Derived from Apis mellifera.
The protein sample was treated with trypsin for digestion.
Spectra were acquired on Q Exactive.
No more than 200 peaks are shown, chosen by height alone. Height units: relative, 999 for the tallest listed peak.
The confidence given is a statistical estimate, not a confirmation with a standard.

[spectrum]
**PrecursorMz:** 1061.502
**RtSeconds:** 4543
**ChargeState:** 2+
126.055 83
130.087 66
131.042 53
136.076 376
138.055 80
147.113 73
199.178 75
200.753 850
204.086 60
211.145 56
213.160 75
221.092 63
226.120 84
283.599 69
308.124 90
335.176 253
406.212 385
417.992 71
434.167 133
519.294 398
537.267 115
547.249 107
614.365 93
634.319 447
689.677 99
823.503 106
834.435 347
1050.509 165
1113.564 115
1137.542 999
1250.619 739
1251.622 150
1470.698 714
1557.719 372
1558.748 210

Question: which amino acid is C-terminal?
Lysine, written K.

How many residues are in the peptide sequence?
21 residues in total.

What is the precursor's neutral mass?
By the relation M = (m/z − 1.00728) × 2, M is 2120.989 Da.

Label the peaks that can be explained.
147.113,y1
335.176,y3
406.212,y4
519.294,y5
634.319,y6
834.435,y8
1050.509,y10
1137.542,y11
1250.619,y12
1470.698,y14
1557.719,y15
221.092,b2
308.124,b3
130.087,y1-NH3
434.167,b5-H2O
547.249,b6-H2O
136.076,imm(Y)
1251.622,y12 13C

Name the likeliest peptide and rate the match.
YGSGSLSGYLSTDTVDIAGMK
Probability correct: 99%
Competing matches: -

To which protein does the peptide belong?
Lysosomal aspartic protease (409341, A0A7M7R743), residues 128 to 148.

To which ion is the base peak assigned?
For m/z 1137.542, the assignment is y11: the last 11 residues (STDTVDIAGMK), charge 1+.